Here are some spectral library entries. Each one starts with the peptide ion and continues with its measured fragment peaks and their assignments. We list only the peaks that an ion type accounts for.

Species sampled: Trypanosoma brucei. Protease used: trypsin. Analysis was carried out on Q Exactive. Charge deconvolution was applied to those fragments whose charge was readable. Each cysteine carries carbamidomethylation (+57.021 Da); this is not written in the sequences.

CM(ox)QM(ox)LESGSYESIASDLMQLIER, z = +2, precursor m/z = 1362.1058
175.120;598 y(1)
304.163;566 y(2)
308.074;554 b(2)
417.246;578 y(3)
436.132;566 b(3)
530.331;565 y(4)
583.167;417 b(4)
658.387;218 y(5)
789.426;551 y(6)
902.516;175 y(7)
1104.557;175 y(9)
1175.626;1000 y(10)
1811.875;135 y(16)
Estimated confidence: 0.99

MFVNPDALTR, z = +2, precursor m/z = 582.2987
104.053;137 immonium M
120.081;444 immonium F
175.119;164 y(1)
186.124;72 internal-VN-CO
187.071;56 internal-DA
214.119;105 internal-VN
251.121;855 a(2)
279.117;600 b(2)
361.187;41 internal-FVN
378.184;116 b(3)
460.288;249 y(4)
575.316;305 y(5)
672.368;1000 y(6)
786.414;609 y(7)
885.479;642 y(8)
1032.550;60 y(9)
Estimated confidence: 0.99

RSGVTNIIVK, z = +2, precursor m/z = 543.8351
129.102;208 y(1)-H2O
130.087;119 y(1)-NH3
147.113;261 y(1)
228.170;38 y(2)-H2O
246.181;197 y(2)
299.160;45 b(6)-H2O(2+)
341.218;20 internal-NII
359.265;34 y(3)
400.232;18 b(4)
615.321;459 b(6)
700.411;178 a(7)
711.378;14 b(7)-NH3
728.406;651 b(7)
813.495;185 a(8)
824.463;26 b(8)-NH3
841.490;457 b(8)
912.563;129 a(9)
940.560;146 b(9)
1086.665;1000 p
Estimated confidence: 0.99

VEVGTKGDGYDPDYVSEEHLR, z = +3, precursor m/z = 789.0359
110.072;88 immonium H
136.076;353 immonium Y
175.120;164 y(1)
185.092;37 internal-DP-CO
201.124;176 a(2)
213.087;183 internal-DP
229.118;287 b(2)
288.203;44 y(2)
376.150;103 internal-YDP
425.263;82 y(3)
554.306;107 y(4)
683.347;260 y(5)
753.358;31 y(6)-NH3
770.380;1000 y(6)
869.449;399 y(7)
1032.514;276 y(8)
1121.514;320 b(11)
1147.541;107 y(9)
1244.591;432 y(10)
1333.583;71 b(13)
Estimated confidence: 0.99

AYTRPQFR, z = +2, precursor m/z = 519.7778
101.072;31 immonium Q
112.087;15 immonium R-NH3
120.081;41 immonium F
136.076;152 immonium Y
175.119;91 y(1)
207.113;98 a(2)
235.107;36 b(2)
492.258;22 b(4)
547.299;136 y(4)
686.377;28 y(5)-NH3
717.367;15 b(6)
787.420;114 y(6)-NH3
804.452;11 y(6)
836.446;47 a(7)
864.437;15 b(7)
950.476;14 y(7)-NH3
1038.550;1000 p
Estimated confidence: 0.95

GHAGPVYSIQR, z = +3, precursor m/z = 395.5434
101.071;67 immonium Q
110.072;211 immonium H
112.088;42 immonium R-NH3
136.076;1000 immonium Y
158.092;58 y(1)-NH3
169.134;419 internal-PV-CO
173.129;226 internal-SI-CO
175.119;391 y(1)
195.088;117 b(2)
197.129;60 internal-PV
201.124;123 internal-SI
266.125;65 b(3)
286.151;98 y(2)-NH3
303.178;169 y(2)
323.146;196 b(4)
416.262;149 y(3)
420.198;104 b(5)
491.273;156 a(6)
501.259;63 b(6)-H2O
503.295;573 y(4)
519.267;286 b(6)
648.348;77 y(5)-H2O
666.357;266 y(5)
Estimated confidence: 0.99